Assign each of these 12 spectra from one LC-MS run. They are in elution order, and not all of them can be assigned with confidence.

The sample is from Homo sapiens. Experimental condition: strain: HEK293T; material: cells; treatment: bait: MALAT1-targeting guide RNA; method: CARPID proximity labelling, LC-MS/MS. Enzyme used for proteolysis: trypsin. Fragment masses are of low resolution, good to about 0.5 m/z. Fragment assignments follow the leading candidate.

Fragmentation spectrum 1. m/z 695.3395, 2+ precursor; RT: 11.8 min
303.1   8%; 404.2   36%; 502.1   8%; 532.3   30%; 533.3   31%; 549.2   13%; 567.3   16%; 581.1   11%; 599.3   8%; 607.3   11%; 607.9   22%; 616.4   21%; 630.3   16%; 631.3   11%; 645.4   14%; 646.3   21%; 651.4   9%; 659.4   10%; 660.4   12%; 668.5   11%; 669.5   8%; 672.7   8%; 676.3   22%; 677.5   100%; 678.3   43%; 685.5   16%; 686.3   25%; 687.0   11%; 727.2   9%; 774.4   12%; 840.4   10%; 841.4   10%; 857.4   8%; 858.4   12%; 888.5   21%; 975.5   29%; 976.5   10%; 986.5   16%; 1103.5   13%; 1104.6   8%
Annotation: y2 = 303.1, y3 = 404.2, b5 = 502.1, y4 = 532.3, b6-NH3 = 599.3, b6 or y10++ = 616.4, y5 = 645.4, precursor-H2O++ = 686.3, b7-H2O = 727.2, y6 = 774.4, b8-H2O = 840.4, b8 = 858.4, y7 = 888.5, y8 = 975.5, y8 iso1 = 976.5, b9 = 986.5, y9 = 1103.5, y9 iso1 = 1104.6
Likeliest peptide: ASQQSNQ[Deamidated]IQTQR
Confidence: possible
Next best: ASQQSNQIQ[Deamidated]TQR, unlikely; ASQQSN[Deamidated]QIQTQR, unlikely
The peaks do not settle the modification site.

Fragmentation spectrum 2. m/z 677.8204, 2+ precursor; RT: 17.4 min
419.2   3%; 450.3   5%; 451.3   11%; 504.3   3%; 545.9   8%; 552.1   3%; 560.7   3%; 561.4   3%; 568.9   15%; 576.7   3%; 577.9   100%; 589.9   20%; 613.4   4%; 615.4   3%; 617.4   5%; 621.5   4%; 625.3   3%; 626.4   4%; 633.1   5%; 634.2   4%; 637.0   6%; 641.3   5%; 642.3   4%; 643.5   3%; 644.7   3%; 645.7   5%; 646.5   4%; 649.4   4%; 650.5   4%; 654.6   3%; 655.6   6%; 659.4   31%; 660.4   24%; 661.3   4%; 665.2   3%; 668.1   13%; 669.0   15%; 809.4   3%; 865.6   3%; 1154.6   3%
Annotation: no assignments
Likeliest peptide: none found

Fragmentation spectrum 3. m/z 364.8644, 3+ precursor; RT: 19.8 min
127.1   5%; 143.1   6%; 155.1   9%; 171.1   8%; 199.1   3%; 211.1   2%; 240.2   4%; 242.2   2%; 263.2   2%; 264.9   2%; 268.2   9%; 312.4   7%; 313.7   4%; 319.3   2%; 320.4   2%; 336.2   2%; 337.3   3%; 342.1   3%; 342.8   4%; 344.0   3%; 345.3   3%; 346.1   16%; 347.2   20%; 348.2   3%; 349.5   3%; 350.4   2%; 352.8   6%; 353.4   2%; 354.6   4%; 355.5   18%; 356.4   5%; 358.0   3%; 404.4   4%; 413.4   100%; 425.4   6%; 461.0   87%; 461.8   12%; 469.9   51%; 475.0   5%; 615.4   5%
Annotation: a2 = 127.1, b2 = 155.1, b3 = 268.2, y2 = 312.4, y9+++ = 346.1, b4-H2O = 347.2, y7++ = 413.4, y8-H2O++ = 461.0, y8++ = 469.9, y5 = 615.4
Likeliest peptide: GPLPLSSQ[Deamidated]HR
Confidence: probable

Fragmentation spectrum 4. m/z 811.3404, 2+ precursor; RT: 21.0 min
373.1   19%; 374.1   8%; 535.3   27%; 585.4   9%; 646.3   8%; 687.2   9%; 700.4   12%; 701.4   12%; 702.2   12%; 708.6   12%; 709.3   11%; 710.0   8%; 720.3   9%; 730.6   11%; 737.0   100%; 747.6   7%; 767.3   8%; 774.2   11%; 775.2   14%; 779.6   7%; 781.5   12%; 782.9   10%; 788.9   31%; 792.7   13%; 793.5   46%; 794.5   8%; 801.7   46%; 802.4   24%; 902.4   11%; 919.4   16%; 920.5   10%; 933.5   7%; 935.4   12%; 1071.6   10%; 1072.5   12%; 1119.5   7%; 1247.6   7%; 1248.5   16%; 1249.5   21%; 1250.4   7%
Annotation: y3 = 373.1, b6 = 687.2, y11-H2O++ = 700.4, y5-H2O = 702.2, y11++ = 709.3, y5 = 720.3, y12++ = 782.9, precursor-H2O++ = 802.4, b8 = 902.4, y7 = 935.4, y8 = 1072.5, b10 = 1249.5, b10 iso1 = 1250.4
Likeliest peptide: GFSEEHNTW[Dioxidation]EPEK
Confidence: probable

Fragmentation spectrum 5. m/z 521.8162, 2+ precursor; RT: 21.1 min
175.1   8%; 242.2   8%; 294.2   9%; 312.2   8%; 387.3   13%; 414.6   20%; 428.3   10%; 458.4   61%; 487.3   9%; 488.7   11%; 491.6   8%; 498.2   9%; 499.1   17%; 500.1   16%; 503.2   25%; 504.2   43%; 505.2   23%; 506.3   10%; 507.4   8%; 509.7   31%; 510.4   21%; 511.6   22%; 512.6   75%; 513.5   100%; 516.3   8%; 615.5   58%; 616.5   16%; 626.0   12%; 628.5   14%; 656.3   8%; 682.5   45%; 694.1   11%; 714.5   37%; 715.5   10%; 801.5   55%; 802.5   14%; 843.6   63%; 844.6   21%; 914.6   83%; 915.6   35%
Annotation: y1 = 175.1, b3-NH3 = 312.2, y3 = 387.3, b4 = 428.3, b5-NH3 = 510.4, precursor-H2O++ = 512.6, y4 = 516.3, y5 = 615.5, y5 iso1 = 616.5, b6 = 656.3, y6 = 714.5, y6 iso1 = 715.5, y7 = 843.6, y7 iso1 = 844.6, y8 = 914.6, y8 iso1 = 915.6
Likeliest peptide: KAEVVQ[Deamidated]VIR
Confidence: confident

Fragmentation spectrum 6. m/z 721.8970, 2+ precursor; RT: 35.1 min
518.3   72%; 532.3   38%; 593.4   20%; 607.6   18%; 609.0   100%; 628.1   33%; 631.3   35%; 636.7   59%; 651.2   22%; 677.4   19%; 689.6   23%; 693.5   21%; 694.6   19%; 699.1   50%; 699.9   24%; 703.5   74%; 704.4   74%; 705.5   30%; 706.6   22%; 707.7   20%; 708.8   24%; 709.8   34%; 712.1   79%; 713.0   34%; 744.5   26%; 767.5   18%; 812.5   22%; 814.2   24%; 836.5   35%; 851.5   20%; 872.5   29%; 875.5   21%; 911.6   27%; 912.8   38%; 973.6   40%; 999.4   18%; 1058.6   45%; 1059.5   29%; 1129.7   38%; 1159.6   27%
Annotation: y4 = 532.3, y5 = 631.3, y6 = 744.5, b8 = 812.5, y7 = 872.5, b9 = 911.6, y8 = 973.6, y10 = 1159.6
Likeliest peptide: VALGETQLVQ[Deamidated]EVR
Confidence: probable

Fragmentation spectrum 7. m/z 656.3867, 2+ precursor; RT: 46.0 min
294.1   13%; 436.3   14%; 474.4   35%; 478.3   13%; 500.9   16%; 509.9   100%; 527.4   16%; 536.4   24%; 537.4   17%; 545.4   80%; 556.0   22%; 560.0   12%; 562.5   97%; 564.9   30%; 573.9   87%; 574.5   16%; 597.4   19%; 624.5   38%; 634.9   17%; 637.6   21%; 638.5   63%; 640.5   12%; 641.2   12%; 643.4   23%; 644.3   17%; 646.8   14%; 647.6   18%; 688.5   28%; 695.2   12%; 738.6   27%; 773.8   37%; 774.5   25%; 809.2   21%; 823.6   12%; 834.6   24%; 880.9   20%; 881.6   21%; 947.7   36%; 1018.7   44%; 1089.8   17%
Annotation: y3 = 294.1, b9++ = 474.4, y5 = 478.3, b10++ = 509.9, b11++ = 545.4, y11++ = 562.5, b12++ = 573.9, b6 = 624.5, precursor-H2O++ = 647.6, y7 = 688.5, b8 = 834.6, b9 = 947.7, b10 = 1018.7, b11 = 1089.8
Likeliest peptide: STPKPIPILAAGF
Confidence: confident

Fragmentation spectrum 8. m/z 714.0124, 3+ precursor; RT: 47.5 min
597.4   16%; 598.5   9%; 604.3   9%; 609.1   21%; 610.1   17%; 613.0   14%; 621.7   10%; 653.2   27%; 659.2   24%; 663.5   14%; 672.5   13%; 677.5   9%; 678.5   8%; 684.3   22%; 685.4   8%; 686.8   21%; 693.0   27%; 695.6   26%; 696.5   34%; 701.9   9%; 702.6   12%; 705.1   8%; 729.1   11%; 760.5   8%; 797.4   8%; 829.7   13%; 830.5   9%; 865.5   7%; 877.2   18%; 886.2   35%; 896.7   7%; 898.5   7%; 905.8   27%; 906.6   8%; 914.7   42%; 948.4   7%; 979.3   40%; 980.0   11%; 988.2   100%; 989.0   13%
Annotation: y5 = 597.4, b12++ = 672.5, y6 = 684.3, y6 iso1 = 685.4, b13++ = 729.1, y7 = 797.4, b15++ = 829.7, b16++ = 886.2, y8 = 898.5, b17++ = 914.7, b18++ = 988.2
Likeliest peptide: LQPHEFQGGTFTISNLGM[Oxidation]F
Confidence: probable

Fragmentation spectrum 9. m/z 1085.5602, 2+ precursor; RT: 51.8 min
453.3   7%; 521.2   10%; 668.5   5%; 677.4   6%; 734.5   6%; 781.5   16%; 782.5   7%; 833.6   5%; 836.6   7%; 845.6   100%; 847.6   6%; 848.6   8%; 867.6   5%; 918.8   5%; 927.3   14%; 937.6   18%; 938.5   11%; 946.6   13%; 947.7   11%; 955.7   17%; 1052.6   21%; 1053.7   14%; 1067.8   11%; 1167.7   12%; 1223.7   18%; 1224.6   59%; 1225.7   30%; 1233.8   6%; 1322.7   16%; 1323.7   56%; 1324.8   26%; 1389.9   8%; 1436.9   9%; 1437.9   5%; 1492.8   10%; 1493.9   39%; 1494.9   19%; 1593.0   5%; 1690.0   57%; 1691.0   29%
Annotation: a4 = 453.3, y5 = 521.2, y6 = 668.5, b6 = 677.4, b7 = 734.5, y7 = 781.5, y7 iso1 = 782.5, y17-H2O++ = 836.6, y17++ = 845.6, b8 = 847.6, a9 = 918.8, y18++ = 927.3, y9 = 937.6, y9 iso1 = 938.5, b9 = 946.6, y19++ = 955.7, y10 = 1052.6, y10 iso1 = 1053.7, y11 = 1167.7, y12 = 1224.6, y12 iso1 = 1225.7, b12 = 1233.8, y13 = 1323.7, y13 iso1 = 1324.8, b14 = 1389.9, y14 = 1436.9, y14 iso1 = 1437.9, y15 = 1493.9, y15 iso1 = 1494.9, y16 = 1593.0, y17 = 1690.0, y17 iso1 = 1691.0
Likeliest peptide: IFGYPVGIVGN[Deamidated]N[Deamidated]GVLFSESAK
Confidence: confident

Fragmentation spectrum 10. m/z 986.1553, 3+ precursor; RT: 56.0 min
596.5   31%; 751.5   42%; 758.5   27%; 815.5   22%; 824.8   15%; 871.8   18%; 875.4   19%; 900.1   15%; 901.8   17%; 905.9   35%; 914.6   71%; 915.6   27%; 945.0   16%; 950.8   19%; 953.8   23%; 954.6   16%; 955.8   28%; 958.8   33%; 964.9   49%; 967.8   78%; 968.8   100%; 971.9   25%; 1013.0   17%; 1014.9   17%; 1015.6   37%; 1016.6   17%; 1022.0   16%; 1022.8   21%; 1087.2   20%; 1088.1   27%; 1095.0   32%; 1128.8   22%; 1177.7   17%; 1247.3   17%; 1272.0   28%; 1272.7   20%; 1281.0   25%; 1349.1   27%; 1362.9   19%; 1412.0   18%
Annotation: y6 = 751.5, b15-H2O++ = 824.8, b16-H2O++ = 905.9, y7 = 914.6, y7 iso1 = 915.6, b17++ or y16++ = 971.9, b9 = 1014.9, y8 = 1015.6, y8 iso1 = 1016.6, b18++ = 1022.0, b19-H2O++ = 1095.0, y9 = 1128.8, b10 = 1177.7, y21++ = 1281.0, b23++ = 1349.1, b12 = 1362.9
Likeliest peptide: LLGLPEDYLYGQTTTYLTYN[Deamidated]DFINK
Confidence: possible
Next best: LLGLPEDYLYGQTTTYLTYNDFIN[Deamidated]K, possible
The peaks do not settle the modification site.

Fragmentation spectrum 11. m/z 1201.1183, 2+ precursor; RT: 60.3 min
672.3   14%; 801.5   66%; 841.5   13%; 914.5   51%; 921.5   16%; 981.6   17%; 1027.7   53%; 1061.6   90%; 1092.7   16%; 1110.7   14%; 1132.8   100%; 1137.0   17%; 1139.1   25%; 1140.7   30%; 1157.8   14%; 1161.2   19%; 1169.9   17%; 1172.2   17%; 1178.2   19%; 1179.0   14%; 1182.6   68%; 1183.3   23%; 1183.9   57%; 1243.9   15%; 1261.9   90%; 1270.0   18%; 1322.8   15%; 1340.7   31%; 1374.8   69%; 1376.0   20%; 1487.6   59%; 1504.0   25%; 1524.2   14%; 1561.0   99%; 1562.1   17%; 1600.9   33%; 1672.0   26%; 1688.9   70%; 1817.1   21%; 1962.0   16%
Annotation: y6 = 672.3, y7 = 801.5, b8 = 841.5, y8 = 914.5, b10 = 1027.7, y9 = 1061.6, y10 = 1132.8, b11 = 1140.7, y11-H2O = 1243.9, y11 = 1261.9, b13-H2O = 1322.8, b13 = 1340.7, y12 = 1374.8, y12 iso1 = 1376.0, b14 = 1487.6, y13 = 1504.0, y14 = 1561.0, y14 iso1 = 1562.1, b15 = 1600.9, y15-NH3 = 1672.0, y15 = 1688.9, y16 = 1817.1
Likeliest peptide: GAIDDLQQGELEAFIQ[Deamidated]NLNLAK
Confidence: probable
Next best: GAIDDLQQGELEAFIQN[Deamidated]LNLAK, unlikely
The peaks do not settle the modification site.

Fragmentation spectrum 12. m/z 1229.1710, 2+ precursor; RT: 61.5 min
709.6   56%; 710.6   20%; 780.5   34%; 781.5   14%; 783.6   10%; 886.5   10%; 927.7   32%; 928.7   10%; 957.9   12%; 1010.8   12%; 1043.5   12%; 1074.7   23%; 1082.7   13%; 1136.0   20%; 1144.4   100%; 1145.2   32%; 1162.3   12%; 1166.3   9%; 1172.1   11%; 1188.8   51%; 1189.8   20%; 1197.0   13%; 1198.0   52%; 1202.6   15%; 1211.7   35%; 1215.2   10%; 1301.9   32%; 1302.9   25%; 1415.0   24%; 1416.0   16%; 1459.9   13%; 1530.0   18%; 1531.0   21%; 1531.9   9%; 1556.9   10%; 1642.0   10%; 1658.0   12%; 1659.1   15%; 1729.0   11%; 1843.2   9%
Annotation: y6 = 709.6, y6 iso1 = 710.6, y7 = 780.5, y7 iso1 = 781.5, y8 = 927.7, y8 iso1 = 928.7, y17++ = 957.9, b10 = 1043.5, y9 = 1074.7, y20++ = 1144.4, y10 = 1188.8, y10 iso1 = 1189.8, y11 = 1301.9, y11 iso1 = 1302.9, y12 = 1415.0, y12 iso1 = 1416.0, y13 = 1530.0, y14 = 1658.0, y14 iso1 = 1659.1, y15 = 1729.0, y16 = 1843.2
Likeliest peptide: GLPFQ[Deamidated]ANAQDIINFFAPLKPVR
Confidence: possible
Next best: GLPFQANAQ[Deamidated]DIINFFAPLKPVR, unlikely; GLPFQAN[Deamidated]AQDIINFFAPLKPVR, unlikely
The peaks do not settle the modification site.